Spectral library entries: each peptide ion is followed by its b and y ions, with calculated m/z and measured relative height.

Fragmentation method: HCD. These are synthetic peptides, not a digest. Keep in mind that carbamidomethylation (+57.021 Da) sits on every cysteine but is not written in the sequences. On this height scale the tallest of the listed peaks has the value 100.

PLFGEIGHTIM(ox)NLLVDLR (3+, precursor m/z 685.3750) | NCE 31
[175.119 21] = y1
[211.144 83] = b2
[288.203 100] = y2
[403.230 16] = y3
[476.748 5] = b9++
[502.298 21] = y4
[544.277 5] = b5
[615.382 33] = y5
[657.361 7] = b6
[663.829 16] = b12++
[670.871 7] = y11++
[699.382 8] = y12++
[728.466 18] = y6
[842.509 18] = y7
[848.956 31] = y15++
[922.490 60] = y16++
[979.032 7] = y17++
[1102.629 9] = y9
[1203.677 16] = y10

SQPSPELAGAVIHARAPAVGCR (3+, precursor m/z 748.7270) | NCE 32
[175.119 7] = y1
[216.098 32] = b2
[313.151 2] = b3
[547.785 3] = y10++
[604.327 6] = y11++
[653.862 4] = y12++
[659.329 3] = y6
[689.380 4] = y13++
[717.891 33] = y14++
[730.366 5] = y7
[739.362 4] = b7
[753.410 39] = y15++
[809.952 39] = y16++
[874.473 18] = y17++
[922.999 83] = y18++
[966.515 19] = y19++
[1015.042 100] = y20++

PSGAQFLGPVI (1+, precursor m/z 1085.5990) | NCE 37
[185.092 40] = b2
[242.114 65] = b3
[313.151 100] = b4
[328.223 13] = y3
[441.209 96] = b5
[588.278 45] = b6
[701.362 11] = b7

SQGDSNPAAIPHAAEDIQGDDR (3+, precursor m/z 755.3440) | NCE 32
[175.119 11] = y1
[216.098 52] = b2
[273.119 10] = b3
[290.146 22] = y2
[388.146 11] = b4
[462.194 6] = y4
[590.253 7] = y5
[613.773 20] = y11++
[662.300 63] = y12++
[703.337 23] = y6
[718.842 11] = y13++
[723.834 4] = b15++
[754.360 5] = y14++
[818.364 14] = y7
[838.405 36] = y16++
[938.943 4] = y18++
[947.406 6] = y8
[1018.444 22] = y9
[1024.967 12] = y20++
[1089.481 29] = y10
[1226.540 8] = y11
[1323.592 100] = y12
[1436.676 8] = y13
[1507.714 4] = y14